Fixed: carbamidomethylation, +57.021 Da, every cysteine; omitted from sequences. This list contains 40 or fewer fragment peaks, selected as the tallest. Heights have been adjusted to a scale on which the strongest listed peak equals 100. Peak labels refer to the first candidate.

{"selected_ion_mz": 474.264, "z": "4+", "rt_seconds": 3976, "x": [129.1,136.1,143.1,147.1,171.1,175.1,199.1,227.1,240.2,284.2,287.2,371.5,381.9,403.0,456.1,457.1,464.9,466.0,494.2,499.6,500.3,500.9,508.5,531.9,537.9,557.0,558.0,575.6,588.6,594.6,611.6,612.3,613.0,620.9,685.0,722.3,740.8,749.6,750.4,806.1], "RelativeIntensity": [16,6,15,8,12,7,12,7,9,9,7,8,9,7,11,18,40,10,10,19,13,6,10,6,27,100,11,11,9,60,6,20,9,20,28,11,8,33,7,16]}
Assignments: 143.1 = a2, 171.1 = b2, 175.1 = y1, 284.2 = b3, 457.1 = y11³⁺, 464.9 = y7²⁺, 508.5 = y8²⁺, 537.9 = y13³⁺, 557.0 = y9²⁺, 575.6 = y14³⁺, 594.6 = y15³⁺, 620.9 = y10²⁺, 685.0 = y11²⁺, 749.6 = y12²⁺, 806.1 = y13²⁺
ID: LGIIEKQPSPEELRER
Reliability: 0.99
Mods: none
Matched intensity: 63%
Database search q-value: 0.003
Source protein: Protein PRRC2C (Prrc2c, Q3TLH4)
Residues: 493-508
Organism: Mus musculus

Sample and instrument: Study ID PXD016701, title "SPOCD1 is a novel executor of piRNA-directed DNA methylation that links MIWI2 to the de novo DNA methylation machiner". The sample material stems from Mus musculus. Recorded for this sample: material: foetal testis; time: embryonic day 16.5; genotype: Spocd1 HA-tagged (Spocd1HA/+); treatment: benzonase; extract: anti-HA immunoprecipitation. Digest: trypsin. Run on Orbitrap Fusion Lumos, fragmented with HCD. Fragment tolerance: 0.5 m/z.